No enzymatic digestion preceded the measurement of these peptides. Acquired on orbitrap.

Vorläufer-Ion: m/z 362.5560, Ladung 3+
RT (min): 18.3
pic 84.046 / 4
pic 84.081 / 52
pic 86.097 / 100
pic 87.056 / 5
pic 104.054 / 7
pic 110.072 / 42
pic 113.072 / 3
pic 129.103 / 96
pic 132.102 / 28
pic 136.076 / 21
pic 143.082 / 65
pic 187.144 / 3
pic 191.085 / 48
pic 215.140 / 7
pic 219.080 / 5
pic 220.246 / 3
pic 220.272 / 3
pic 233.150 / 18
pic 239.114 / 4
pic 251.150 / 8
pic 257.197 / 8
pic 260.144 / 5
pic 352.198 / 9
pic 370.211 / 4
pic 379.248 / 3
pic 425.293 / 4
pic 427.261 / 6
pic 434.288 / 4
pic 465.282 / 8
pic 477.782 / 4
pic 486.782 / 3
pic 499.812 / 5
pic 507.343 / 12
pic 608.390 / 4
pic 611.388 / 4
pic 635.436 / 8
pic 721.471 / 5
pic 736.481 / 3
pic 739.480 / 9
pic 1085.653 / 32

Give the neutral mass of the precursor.
1084.646 Da [(m/z − 1.00728) × 3].

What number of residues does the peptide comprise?
The peptide is 9 residues long.

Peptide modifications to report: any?
No, none.

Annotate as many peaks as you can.
132.10 -> y1; 233.15 -> y2; 370.21 -> y3; 611.39 -> y5; 739.48 -> y6; 434.29 -> y7^2; 499.81 -> y8^2; 219.08 -> b2; 427.26 -> b7^2; 477.78 -> b8^2; 215.14 -> y2-H2O; 352.20 -> y3-H2O; 465.28 -> y4-H2O; 721.47 -> y6-H2O; 425.29 -> y7-H2O^2; 191.09 -> a2; 1085.65 -> parent; 239.11 -> HT internal; 251.15 -> LH internal; 257.20 -> KK internal; 260.14 -> MK internal; 379.25 -> KLH internal; 507.34 -> KKLH internal; 84.08 -> imm(K-NH3); 86.10 -> imm(L/I); 104.05 -> imm(M); 110.07 -> imm(H)

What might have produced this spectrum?
SMKKKLHTL (very high)

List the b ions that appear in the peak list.
b2, b7 and b8.

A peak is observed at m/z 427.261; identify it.
You are looking at b7^2 at m/z 427.261, which corresponds to the first 7 residues (SMKKKLH), charge 2+.

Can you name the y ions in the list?
y1, y2, y3, y5, y6, y7 and y8.